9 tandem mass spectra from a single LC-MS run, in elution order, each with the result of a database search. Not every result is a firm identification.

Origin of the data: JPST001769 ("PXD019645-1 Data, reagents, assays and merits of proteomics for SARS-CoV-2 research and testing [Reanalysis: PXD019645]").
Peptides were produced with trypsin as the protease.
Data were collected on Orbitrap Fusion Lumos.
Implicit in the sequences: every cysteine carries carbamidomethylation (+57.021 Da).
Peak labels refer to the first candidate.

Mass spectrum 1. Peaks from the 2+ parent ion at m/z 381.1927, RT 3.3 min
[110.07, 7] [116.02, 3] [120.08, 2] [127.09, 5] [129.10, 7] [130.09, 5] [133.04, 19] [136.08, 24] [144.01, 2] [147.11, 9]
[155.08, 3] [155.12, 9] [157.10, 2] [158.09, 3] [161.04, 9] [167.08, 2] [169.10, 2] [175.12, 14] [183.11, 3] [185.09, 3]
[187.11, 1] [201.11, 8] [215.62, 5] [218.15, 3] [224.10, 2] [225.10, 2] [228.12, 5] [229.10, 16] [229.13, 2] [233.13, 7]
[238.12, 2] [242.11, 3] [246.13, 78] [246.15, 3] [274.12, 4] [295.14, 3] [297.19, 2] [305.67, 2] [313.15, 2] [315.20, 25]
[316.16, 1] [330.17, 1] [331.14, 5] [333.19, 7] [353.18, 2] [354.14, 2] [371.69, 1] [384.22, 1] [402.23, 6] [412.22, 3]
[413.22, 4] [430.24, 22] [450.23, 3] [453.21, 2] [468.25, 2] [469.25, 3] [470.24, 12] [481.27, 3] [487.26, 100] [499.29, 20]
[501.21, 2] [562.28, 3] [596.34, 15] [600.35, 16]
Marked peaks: none made
Putative peptide: no reliable match

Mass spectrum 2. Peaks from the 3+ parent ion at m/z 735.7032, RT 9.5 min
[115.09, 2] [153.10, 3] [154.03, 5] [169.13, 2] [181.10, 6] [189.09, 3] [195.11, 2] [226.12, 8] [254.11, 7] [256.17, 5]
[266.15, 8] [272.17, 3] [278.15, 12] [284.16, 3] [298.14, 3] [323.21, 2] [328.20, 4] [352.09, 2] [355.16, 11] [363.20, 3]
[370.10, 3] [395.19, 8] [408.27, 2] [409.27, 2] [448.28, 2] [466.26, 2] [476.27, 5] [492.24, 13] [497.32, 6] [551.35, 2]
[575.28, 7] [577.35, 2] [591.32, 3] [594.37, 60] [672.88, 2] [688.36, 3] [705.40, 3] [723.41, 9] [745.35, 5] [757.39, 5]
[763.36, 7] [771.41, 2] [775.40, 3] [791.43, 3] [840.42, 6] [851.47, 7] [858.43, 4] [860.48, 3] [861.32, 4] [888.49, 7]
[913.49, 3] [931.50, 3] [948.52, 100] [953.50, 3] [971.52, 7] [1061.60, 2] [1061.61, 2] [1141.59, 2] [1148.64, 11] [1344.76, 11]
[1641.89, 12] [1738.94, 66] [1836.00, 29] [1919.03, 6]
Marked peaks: none made
Putative peptide: unidentified

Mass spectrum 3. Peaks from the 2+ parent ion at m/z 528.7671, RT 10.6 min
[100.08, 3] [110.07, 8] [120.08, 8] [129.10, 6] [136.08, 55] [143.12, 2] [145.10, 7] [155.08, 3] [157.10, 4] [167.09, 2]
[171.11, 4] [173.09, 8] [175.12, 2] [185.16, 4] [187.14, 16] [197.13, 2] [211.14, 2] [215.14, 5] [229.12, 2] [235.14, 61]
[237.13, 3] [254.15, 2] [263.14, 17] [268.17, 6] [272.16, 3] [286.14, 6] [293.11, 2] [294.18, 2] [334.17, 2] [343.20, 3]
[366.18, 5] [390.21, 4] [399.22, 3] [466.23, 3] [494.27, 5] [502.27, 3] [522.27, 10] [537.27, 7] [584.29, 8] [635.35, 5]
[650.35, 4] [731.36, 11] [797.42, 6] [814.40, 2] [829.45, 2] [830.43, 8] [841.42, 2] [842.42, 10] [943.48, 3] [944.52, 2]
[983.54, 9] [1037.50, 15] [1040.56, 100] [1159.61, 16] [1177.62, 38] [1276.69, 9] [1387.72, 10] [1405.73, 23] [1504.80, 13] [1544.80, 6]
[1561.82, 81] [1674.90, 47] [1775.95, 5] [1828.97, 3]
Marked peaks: none made
Putative peptide: no confident match

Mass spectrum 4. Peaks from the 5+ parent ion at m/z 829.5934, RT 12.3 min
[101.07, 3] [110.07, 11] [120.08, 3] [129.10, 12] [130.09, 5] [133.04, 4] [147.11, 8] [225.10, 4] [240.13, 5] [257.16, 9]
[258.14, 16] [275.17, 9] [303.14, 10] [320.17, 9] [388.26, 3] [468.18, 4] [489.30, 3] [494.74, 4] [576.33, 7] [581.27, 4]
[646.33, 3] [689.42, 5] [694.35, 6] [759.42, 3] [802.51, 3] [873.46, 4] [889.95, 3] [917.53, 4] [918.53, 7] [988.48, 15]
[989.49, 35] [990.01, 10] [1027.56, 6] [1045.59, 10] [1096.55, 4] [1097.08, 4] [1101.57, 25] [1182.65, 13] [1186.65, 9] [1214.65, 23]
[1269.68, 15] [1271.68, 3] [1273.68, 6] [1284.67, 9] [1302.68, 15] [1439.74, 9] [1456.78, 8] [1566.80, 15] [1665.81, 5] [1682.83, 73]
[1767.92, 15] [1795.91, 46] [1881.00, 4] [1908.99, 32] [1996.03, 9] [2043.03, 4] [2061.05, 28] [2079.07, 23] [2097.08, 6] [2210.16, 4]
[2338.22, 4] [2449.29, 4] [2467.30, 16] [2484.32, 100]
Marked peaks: none made
Putative peptide: no reliable match
A peptide near this m/z would explain some peaks: YRPQTLNDLISHQDILSTIQK (3+), giving y1 (147.11) | y2 (275.17) | b2 (320.17) | y3 (388.26) | y4 (489.30) | y5 (576.33) | b5 (646.33) | y6 (689.42) | b6 (759.42) | y7 (802.51) | b7 (873.46) | y8 (917.53) | b8 (988.48) | y9 (1045.59) | b9 (1101.57) | y10 (1182.65) | b10 (1214.65) | y11 (1269.68) | b13 (1566.80)

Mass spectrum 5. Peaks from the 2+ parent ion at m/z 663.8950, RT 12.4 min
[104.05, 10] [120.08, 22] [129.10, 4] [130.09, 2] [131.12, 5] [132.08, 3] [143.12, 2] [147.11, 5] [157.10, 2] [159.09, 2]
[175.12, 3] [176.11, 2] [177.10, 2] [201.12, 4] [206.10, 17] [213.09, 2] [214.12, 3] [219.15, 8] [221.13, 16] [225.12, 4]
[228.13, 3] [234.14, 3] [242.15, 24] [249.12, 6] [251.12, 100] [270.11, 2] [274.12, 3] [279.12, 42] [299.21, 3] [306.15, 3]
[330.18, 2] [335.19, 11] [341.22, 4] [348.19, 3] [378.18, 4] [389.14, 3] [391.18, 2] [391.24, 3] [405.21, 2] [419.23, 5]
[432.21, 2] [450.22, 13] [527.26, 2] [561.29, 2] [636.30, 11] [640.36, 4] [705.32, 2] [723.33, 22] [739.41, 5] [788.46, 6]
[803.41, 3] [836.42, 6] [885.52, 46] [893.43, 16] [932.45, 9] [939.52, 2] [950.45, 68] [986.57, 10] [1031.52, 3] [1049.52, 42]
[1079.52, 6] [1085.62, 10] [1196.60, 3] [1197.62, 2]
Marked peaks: none made
Putative peptide: no peptide assigned

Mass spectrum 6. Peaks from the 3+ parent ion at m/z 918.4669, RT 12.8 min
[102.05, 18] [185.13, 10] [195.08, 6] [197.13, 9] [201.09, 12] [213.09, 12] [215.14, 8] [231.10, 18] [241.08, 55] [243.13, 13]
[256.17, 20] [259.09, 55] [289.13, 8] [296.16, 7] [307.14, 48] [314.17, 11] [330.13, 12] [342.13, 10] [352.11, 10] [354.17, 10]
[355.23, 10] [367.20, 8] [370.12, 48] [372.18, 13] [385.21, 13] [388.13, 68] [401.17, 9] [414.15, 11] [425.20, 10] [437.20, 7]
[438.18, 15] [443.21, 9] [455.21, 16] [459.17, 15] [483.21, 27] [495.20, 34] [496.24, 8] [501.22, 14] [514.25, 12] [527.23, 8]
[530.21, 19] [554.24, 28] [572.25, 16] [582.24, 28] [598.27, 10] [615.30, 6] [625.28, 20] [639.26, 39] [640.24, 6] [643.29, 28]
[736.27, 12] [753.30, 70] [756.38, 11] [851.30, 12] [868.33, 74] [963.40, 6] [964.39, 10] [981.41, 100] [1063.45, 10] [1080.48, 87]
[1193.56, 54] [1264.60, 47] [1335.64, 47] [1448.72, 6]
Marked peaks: none made
Putative peptide: no reliable match

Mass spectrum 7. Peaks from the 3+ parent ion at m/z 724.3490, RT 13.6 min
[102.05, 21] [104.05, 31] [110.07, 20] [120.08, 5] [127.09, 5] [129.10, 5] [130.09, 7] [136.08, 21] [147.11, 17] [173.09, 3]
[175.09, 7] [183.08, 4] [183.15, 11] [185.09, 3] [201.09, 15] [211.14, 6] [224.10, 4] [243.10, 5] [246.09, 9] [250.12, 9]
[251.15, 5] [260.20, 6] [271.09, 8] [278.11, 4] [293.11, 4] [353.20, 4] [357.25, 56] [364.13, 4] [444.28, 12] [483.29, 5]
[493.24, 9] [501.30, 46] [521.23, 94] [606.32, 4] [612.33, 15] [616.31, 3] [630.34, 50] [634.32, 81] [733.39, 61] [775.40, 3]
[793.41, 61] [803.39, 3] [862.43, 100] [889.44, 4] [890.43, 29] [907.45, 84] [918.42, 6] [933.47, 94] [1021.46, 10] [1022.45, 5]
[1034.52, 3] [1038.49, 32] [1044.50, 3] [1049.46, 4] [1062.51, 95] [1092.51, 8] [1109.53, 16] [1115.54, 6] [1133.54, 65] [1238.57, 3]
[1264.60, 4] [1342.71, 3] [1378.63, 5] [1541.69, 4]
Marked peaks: none made
Putative peptide: none found

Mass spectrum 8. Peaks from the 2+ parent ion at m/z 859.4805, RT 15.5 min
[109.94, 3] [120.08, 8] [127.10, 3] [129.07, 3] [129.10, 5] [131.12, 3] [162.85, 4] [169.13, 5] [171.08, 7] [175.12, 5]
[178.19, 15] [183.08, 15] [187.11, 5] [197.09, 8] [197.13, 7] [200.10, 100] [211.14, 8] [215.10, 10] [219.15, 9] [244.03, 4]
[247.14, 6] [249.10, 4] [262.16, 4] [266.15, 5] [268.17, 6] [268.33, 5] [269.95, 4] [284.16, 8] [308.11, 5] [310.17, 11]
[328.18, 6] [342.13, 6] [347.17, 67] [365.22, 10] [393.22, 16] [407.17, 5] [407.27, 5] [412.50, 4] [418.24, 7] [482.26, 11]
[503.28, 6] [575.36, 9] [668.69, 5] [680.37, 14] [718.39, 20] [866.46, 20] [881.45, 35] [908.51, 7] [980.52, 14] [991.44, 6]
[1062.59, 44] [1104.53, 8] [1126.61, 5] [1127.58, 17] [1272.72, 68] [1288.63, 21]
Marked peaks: none made
Putative peptide: unknown

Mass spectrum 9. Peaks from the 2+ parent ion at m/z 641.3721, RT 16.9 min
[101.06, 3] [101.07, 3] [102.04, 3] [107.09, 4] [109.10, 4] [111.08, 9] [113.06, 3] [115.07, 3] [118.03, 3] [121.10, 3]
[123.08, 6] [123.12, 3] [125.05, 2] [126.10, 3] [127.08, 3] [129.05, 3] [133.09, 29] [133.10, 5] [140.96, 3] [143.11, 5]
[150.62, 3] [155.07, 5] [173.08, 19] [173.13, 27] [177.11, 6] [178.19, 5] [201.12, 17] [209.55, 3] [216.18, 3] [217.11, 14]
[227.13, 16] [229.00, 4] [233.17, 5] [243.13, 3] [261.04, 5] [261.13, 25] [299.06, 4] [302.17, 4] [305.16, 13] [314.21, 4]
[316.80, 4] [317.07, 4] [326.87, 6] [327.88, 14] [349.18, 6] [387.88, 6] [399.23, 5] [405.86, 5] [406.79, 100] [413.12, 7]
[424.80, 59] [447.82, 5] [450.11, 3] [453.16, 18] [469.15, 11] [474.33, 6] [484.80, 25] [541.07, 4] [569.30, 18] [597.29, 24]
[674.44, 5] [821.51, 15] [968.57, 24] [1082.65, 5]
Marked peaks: none made
Putative peptide: no reliable match